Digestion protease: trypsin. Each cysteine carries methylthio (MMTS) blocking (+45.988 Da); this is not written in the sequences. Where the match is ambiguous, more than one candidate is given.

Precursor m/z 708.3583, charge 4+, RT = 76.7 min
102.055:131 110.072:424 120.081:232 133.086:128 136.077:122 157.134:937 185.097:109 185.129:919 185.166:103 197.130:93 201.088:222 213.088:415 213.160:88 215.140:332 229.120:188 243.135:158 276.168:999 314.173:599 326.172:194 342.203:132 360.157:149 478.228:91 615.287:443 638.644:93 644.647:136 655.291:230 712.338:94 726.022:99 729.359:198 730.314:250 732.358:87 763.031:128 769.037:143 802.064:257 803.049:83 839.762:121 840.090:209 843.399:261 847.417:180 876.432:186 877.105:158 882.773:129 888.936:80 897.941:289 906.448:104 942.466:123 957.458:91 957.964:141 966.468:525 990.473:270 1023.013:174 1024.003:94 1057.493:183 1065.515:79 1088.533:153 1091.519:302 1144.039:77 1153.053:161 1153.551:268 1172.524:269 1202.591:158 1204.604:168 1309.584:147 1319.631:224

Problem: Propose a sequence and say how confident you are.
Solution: LAEIVEMIHTASLLHDDVIDHSDTR
Est. probability: 0.99

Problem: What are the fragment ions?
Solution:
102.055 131 imm E
110.072 424 imm H
120.081 232 unknown
133.086 128 unknown
136.077 122 unknown
157.134 937 a(2)
185.097 109 unknown
185.129 919 b(2)
185.166 103 int. IV-CO
197.130 93 unknown
201.088 222 int. AE
213.088 415 unknown
213.160 88 int. IV
215.140 332 int. EI-CO
229.120 188 int. VE
243.135 158 int. EI
276.168 999 y(2)
314.173 599 b(3)
326.172 194 unknown
342.203 132 int. EIV
360.157 149 unknown
478.228 91 y(4)
615.287 443 y(5)
638.644 93 unknown
644.647 136 y(17)+++
655.291 230 y(11)++
712.338 94 unknown
726.022 99 y(19)+++
729.359 198 unknown
730.314 250 y(6)
732.358 87 unknown
763.031 128 unknown
769.037 143 y(20)+++
802.064 257 y(21)+++
803.049 83 unknown
839.762 121 y(22)+++
840.090 209 y(22)+++ isotope
843.399 261 y(7)
847.417 180 y(15)++
876.432 186 unknown
877.105 158 unknown
882.773 129 y(23)+++
888.936 80 y(16)-H2O++
897.941 289 y(16)++
906.448 104 y(24)+++
942.466 123 y(8)
957.458 91 y(17)-H2O++
957.964 141 y(17)-NH3++
966.468 525 y(17)++
990.473 270 unknown
1023.013 174 y(18)++
1024.003 94 unknown
1057.493 183 y(9)
1065.515 79 unknown
1088.533 153 y(19)++
1091.519 302 unknown
1144.039 77 y(20)-H2O++
1153.053 161 y(20)++
1153.551 268 y(20)++ isotope
1172.524 269 y(10)
1202.591 158 y(21)++
1204.604 168 unknown
1309.584 147 y(11)
1319.631 224 unknown

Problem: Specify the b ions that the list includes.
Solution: b2 and b3.

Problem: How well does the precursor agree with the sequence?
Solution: The m/z calculates to 708.3565, so the error is +2.6 ppm.

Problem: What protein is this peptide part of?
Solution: Hexaprenyl pyrophosphate synthase, mitochondrial (COQ1, P18900), residues 178 to 202.

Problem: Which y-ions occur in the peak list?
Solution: y2, y4, y5, y6, y7, y8, y9, y10, y11, y15, y16, y17, y18, y19, y20, y21, y22, y23 and y24.